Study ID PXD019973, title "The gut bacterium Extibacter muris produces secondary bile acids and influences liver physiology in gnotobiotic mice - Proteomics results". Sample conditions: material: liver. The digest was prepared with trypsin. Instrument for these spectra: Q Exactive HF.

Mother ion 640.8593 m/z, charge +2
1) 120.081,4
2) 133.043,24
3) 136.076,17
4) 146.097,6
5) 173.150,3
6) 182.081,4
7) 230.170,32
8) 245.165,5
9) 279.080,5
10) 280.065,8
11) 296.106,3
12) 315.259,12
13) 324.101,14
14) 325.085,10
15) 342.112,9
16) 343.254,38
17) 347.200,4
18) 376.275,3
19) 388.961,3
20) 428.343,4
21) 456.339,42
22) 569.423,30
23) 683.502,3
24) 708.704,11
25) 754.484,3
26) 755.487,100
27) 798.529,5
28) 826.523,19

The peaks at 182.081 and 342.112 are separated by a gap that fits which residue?
Delta = 160.031; match: cysteine (C) with carbamidomethylation (residue mass 160.031).

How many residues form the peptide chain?
Peptide length = 9 residues.

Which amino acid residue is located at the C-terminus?
Tyrosine, symbol Y.

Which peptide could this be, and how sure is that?
(+229.16)-LILADALC(+57.02)Y
ID confidence: 0.99

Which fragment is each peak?
182.08 is y(1) | 342.11 is y(2) | 343.25 is b(1) | 456.34 is b(2) | 569.42 is b(3) | 755.49 is b(5) | 826.52 is b(6) | 324.10 is y(2)-H2O | 315.26 is a(1) | 428.34 is a(2) | 798.53 is a(6) | 133.04 is immonium C(cam) | 136.08 is immonium Y | 230.17 is intact tag